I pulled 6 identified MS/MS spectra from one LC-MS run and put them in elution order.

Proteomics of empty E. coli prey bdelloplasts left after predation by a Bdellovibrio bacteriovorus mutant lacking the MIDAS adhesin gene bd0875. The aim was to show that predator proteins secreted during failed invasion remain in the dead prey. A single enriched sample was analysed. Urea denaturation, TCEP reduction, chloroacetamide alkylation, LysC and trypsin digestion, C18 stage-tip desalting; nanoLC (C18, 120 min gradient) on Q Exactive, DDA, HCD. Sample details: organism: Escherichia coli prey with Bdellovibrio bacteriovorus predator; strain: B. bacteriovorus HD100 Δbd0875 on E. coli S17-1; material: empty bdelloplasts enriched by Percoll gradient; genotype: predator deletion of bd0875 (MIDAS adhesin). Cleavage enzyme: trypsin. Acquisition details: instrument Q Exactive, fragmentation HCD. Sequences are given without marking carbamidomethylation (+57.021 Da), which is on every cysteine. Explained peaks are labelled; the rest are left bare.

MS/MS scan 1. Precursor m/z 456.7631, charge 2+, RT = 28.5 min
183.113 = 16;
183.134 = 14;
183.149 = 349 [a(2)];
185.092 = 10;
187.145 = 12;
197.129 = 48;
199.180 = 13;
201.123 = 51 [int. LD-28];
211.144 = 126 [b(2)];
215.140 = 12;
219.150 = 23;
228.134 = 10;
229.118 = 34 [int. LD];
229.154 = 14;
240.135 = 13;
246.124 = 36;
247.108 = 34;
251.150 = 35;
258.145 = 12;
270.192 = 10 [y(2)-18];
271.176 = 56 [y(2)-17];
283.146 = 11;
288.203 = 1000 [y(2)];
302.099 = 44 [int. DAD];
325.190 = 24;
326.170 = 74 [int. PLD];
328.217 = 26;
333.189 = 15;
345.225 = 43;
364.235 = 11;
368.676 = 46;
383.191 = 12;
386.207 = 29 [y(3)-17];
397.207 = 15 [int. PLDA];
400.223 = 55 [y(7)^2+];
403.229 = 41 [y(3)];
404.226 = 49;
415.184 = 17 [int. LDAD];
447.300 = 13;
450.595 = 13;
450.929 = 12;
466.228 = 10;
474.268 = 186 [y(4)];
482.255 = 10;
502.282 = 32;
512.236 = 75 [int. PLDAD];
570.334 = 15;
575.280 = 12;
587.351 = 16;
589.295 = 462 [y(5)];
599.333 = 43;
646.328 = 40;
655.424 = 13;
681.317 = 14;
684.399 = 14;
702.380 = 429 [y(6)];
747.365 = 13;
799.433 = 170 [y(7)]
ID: IPLDADLR
ID confidence: confident, 99%
Bonds covered: 6 of 7

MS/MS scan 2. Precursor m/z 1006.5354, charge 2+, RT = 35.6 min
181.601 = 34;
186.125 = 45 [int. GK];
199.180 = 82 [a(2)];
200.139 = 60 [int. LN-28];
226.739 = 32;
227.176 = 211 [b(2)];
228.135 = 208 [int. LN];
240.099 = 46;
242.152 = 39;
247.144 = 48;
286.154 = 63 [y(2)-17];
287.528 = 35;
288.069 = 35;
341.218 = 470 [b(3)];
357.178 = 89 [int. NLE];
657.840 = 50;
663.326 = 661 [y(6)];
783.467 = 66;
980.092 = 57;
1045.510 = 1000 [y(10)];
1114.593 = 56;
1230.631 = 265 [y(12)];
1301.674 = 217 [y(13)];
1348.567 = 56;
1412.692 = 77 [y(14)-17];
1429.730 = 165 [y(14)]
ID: LLNLEQAGKPVADAASMQR
ID confidence: probable, 90%
Bonds covered: 7 of 18

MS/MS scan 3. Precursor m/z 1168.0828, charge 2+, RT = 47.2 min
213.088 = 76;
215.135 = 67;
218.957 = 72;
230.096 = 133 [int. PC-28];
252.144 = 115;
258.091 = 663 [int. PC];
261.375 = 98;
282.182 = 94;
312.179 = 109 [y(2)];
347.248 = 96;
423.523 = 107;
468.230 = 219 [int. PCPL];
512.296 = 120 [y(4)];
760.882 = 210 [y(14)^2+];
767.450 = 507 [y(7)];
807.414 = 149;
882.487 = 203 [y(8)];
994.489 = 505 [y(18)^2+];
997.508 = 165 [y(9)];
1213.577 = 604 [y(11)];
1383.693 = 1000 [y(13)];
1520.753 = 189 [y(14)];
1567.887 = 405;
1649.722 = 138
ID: ALYPCPLHGISEDDAIASIHR
ID confidence: probable, 90%
Bonds covered: 9 of 20

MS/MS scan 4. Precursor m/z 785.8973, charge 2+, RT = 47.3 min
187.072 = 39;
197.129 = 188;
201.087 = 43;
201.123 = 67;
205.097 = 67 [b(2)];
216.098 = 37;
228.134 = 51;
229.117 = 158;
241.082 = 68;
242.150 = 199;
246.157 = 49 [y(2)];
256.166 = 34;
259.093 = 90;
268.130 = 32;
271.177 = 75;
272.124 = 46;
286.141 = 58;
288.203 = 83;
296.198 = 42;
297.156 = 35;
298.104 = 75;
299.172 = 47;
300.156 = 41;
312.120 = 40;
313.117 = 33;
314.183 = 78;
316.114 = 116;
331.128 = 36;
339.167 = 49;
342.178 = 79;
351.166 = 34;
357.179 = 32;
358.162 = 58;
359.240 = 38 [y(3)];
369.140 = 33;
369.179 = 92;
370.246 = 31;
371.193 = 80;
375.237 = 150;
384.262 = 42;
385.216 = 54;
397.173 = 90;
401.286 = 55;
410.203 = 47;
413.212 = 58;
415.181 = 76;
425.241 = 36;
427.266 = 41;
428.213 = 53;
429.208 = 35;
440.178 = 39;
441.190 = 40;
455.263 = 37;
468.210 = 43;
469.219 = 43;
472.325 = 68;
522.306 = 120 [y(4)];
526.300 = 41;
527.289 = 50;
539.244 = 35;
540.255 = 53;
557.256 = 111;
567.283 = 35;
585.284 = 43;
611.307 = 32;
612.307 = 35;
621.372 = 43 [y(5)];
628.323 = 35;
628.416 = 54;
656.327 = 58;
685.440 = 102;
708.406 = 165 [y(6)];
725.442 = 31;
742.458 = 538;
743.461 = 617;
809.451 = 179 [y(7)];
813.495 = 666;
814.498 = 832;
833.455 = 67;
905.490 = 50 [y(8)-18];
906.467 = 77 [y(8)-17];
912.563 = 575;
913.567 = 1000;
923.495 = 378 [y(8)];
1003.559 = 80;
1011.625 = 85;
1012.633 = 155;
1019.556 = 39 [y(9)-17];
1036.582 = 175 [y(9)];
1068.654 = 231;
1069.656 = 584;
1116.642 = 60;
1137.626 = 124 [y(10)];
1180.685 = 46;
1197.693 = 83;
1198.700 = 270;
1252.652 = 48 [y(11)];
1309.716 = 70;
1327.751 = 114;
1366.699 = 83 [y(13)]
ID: GFGGDTLNTSVYIAR
ID confidence: probable, 90%
Bonds covered: 11 of 14

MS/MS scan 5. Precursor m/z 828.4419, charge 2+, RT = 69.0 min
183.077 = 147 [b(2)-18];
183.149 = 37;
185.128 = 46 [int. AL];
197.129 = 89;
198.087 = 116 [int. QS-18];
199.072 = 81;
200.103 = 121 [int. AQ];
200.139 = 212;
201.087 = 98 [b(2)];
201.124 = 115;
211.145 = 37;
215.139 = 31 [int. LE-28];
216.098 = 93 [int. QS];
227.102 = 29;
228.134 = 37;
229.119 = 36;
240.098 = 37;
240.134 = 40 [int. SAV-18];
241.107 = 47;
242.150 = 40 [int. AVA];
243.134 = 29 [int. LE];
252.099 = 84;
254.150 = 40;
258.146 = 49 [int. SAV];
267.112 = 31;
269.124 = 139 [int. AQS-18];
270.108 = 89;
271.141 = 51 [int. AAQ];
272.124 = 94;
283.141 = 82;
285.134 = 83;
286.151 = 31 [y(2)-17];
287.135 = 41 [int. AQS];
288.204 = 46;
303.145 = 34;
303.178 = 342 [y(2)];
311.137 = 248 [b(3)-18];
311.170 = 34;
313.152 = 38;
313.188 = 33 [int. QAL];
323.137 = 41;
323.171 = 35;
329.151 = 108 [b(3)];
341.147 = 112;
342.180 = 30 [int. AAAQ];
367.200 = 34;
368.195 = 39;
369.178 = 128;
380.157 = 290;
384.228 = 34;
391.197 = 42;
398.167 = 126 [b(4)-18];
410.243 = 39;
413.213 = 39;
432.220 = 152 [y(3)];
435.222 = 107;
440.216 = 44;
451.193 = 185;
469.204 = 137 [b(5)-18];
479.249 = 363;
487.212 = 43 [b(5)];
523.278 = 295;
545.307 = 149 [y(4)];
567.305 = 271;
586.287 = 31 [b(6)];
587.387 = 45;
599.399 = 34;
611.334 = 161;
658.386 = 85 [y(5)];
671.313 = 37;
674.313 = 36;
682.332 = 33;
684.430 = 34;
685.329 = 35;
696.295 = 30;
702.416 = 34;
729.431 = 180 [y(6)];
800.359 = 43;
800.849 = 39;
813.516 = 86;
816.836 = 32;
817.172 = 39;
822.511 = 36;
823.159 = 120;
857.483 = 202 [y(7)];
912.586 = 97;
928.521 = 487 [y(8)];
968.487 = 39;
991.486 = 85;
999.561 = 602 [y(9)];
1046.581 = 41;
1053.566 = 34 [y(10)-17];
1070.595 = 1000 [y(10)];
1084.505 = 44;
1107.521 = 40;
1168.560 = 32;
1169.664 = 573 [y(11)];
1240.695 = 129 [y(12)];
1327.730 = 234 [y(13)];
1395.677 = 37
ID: EAQSAVAAAQALLEQR
ID confidence: confident, 99%
Bonds covered: 13 of 15

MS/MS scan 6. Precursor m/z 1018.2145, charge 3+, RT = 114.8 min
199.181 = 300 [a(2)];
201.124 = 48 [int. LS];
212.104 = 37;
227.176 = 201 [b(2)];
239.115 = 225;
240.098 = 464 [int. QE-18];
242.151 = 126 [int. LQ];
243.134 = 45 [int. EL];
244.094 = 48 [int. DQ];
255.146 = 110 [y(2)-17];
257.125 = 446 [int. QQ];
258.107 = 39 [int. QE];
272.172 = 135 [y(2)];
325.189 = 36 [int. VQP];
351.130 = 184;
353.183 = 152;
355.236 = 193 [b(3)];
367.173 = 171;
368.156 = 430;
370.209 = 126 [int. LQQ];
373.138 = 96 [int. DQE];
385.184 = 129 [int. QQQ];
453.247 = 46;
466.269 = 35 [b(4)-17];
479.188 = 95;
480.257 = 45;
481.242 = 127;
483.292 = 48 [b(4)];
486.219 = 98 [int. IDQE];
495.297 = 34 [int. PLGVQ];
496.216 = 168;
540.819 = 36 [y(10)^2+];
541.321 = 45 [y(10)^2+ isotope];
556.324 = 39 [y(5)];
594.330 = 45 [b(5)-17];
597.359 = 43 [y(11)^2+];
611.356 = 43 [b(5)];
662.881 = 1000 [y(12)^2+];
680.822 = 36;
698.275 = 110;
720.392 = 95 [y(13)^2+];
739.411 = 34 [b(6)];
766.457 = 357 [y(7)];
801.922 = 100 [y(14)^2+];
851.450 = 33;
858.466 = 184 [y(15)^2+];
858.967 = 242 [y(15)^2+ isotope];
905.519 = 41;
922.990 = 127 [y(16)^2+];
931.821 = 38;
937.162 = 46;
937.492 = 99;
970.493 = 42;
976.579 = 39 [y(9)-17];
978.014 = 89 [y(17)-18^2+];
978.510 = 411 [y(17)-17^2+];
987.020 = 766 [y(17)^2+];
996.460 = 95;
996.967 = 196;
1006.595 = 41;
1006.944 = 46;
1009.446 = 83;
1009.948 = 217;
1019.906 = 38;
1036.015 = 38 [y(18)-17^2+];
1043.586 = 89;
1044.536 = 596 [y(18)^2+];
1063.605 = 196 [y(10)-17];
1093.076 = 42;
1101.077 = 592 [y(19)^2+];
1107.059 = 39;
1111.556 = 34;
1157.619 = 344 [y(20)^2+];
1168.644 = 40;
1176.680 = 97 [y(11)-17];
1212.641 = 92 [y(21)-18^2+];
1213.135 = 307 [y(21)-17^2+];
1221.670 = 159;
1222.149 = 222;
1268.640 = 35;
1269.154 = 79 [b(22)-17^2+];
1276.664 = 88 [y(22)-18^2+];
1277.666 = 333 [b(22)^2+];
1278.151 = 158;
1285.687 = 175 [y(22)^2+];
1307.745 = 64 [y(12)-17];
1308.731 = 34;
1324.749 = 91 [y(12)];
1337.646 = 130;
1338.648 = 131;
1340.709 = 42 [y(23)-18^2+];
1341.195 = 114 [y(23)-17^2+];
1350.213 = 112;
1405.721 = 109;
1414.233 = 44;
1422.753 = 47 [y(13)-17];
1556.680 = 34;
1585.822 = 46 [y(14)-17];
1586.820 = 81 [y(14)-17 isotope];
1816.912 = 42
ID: LLQQQQIIDQELYDMLSARPLGVQPR
ID confidence: confident, 99%
Bonds covered: 19 of 25